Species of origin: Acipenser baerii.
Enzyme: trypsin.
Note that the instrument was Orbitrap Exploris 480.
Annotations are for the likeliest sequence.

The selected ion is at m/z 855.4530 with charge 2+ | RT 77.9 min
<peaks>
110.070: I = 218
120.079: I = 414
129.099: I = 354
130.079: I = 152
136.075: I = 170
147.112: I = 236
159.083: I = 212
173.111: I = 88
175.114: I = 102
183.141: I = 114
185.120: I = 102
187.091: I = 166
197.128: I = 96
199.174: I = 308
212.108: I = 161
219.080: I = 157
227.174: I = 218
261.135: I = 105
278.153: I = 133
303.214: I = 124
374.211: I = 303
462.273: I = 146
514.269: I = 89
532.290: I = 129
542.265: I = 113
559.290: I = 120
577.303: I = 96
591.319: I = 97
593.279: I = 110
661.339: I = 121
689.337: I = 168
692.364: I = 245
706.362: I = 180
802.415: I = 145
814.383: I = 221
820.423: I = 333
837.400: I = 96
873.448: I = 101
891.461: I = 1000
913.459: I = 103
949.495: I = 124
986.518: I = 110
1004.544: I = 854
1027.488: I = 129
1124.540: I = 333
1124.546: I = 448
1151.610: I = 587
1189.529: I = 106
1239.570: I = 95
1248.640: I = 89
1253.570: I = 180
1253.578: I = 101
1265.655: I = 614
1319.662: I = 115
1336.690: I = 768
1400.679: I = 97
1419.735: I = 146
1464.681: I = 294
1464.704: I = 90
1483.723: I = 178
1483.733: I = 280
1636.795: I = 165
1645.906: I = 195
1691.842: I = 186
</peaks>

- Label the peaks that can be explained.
  147.11 y1 +K
278.15 y2 +M
462.27 y4 +AL
591.32 y5 +E
692.36 y6 +T
820.42 y7 +Q
891.46 y8 +A
1004.54 y9 +L
1151.61 y10 +F
1265.66 y11 +N
1336.69 y12 +A
1483.73 y13 +M[Oxidation]
227.17 b2 +IL
374.21 b3 +M[Oxidation]
559.29 b5 +AN
706.36 b6 +F
1319.66 b12
1419.74 y13-CH4SO
542.27 b5-NH3
689.34 b6-NH3
802.42 b7-NH3
873.45 b8-NH3
219.08 int M[Oxidation]A
120.08 imm. F

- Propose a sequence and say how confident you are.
  ILM[Oxidation]ANFLAQTEALMK (prob. 99%)

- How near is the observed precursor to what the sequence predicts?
  Against the calculated m/z of 855.4519, the error is +1.3 ppm.

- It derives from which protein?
  Glucose-6-phosphate isomerase (EOD39_6121, A0A444UBL6, Acipenser ruthenus), residues 429 to 443 (other genes whose proteins hold it: 2).

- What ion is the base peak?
  m/z 891.461 is due to y8, that is, the last 8 residues (AQTEALMK), charge 1+.